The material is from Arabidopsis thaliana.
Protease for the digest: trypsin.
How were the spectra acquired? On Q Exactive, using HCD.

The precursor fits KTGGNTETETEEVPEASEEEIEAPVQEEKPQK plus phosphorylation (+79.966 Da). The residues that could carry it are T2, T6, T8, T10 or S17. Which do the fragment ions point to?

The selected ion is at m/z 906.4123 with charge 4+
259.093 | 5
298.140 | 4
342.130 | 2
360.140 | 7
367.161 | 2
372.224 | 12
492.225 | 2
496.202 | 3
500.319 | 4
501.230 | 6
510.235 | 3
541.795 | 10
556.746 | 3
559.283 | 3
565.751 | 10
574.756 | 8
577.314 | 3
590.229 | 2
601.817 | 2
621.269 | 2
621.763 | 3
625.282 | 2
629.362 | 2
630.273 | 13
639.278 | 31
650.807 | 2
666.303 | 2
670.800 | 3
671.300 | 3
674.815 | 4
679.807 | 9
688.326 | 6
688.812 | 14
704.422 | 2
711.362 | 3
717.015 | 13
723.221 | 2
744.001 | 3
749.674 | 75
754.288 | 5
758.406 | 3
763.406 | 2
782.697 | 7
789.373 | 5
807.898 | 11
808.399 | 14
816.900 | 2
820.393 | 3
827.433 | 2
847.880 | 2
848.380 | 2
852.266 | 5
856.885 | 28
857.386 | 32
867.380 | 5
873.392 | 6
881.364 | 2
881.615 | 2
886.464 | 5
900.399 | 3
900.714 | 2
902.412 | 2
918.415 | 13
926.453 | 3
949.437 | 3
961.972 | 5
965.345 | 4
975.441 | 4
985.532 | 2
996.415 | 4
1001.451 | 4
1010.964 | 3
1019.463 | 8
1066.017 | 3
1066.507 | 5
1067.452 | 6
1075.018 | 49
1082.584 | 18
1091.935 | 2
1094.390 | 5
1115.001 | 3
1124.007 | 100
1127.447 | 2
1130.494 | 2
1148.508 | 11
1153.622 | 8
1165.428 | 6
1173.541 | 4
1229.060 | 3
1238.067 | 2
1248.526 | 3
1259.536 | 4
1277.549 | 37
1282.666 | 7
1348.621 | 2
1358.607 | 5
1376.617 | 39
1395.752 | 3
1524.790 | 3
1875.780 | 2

Compatible with y19+++ at 749.674, y19++ at 1124.007 and b13+ at 1376.617: S17. Not compatible: T10. Agreement with y19+++ at 749.674, y19++ at 1124.007 and b13+ at 1376.617 is found for S17 but not for T8. There is a fit between y19+++ at 749.674, y19++ at 1124.007 and b13+ at 1376.617 and S17, and none between y19+++ at 749.674, y19++ at 1124.007 and b13+ at 1376.617 and T6. It sits on S17: KTGGNTETETEEVPEAS(+79.97)EEEIEAPVQEEKPQK.

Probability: 0.99
Identified fragments: 1124.007: y19++, 749.674: y19+++, 1075.018: y19-H3PO4++, 1376.617: b13+, 1277.549: b12+, 639.278: b12++, 1082.584: y9+, 688.812: b13++, 918.415: b9+, 630.273: b12-H2O++, 372.224: y3+, 1148.508: b11+, 541.795: y9++, 565.751: b11-H2O++, 679.807: b13-H2O++, 1153.622: y10+, 574.756: b11++, 1019.463: b10+, 360.140: int ETE, 782.697: y20+++, 1282.666: y11+, 688.326: b7+, 501.230: b10-H2O++, 961.972: y17-H3PO4++, 259.093: int EE, 789.373: b8+, 886.464: y7+, 1358.607: b13-H2O+, 975.441: y16++, 1173.541: y20++, 1001.451: b10-H2O+, 1259.536: b12-H2O+, 500.319: y4+, 298.140: int PEA, 510.235: b10++, 758.406: y6+, 577.314: y10++, 671.300: b7-NH3+, 1010.964: y17++, 900.399: b9-H2O+, 1395.752: y12+, 559.283: b6+, 711.362: int PVQEEK, 926.453: y16-H3PO4++, 1524.790: y13+, 1115.001: y19-H2O++, 1229.060: y21-H2O++, 723.221: int PEAS(+79.97)EE, 1130.494: b11-H2O+, 985.532: y8+, 1348.621: a13+, 629.362: y5+, 1238.067: y21++, 342.130: int ETE-H2O, 902.412: y23+++